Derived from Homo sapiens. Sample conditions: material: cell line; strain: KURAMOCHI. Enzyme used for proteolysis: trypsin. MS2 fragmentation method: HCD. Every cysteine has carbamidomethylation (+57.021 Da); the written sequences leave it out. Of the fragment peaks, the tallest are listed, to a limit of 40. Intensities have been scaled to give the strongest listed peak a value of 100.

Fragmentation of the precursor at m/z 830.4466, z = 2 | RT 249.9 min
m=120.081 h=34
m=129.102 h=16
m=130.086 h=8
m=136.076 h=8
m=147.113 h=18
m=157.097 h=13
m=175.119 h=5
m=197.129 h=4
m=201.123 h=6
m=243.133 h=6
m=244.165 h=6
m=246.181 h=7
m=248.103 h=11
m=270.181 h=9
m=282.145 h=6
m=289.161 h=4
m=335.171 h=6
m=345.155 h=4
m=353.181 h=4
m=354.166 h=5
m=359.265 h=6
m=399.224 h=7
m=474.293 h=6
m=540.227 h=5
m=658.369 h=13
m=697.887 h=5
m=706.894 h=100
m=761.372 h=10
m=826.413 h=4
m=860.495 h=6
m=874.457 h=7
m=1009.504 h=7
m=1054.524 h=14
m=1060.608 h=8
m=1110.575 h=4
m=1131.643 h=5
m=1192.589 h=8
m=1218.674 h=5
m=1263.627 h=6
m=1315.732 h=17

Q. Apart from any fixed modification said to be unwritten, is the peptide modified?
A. Yes. What should be reported: carbamylation on the N-terminus.

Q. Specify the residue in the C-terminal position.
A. Lysine, symbol K.

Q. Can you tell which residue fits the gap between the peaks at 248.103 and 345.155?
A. The distance between the peaks is 97.052, which fits the residue mass of proline (P), 97.053.

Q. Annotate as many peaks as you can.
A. 147.113: y1 +K | 246.181: y2 +V | 359.265: y3 +L | 474.293: y4 +D | 860.495: y7 +CLL | 1060.608: y9 +SL | 1131.643: y10 +A | 1218.674: y11 +S | 1315.732: y12 +P | 658.369: y12^2 | 706.894: y13^2 +P | 248.103: b2 +[+43.0058]-GF | 345.155: b3 +P | 129.102: y1-H2O | 130.086: y1-NH3 | 697.887: y13-H2O^2 | 201.123: int. SL | 282.145: int. PPS | 353.181: int. PPSA | 120.081: imm F

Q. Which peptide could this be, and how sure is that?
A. [+43.0058]-GFPPSASLCLLDLVK
Reliability: 99%

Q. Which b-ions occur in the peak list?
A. b2 and b3.

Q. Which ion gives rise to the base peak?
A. Ion: y13^2. m/z: 706.894. Corresponds to the last 13 residues (PPSASLCLLDLVK), charge 2+.

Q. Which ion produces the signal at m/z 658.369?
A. It is y12^2 at m/z 658.369: the last 12 residues (PSASLCLLDLVK), charge 2+.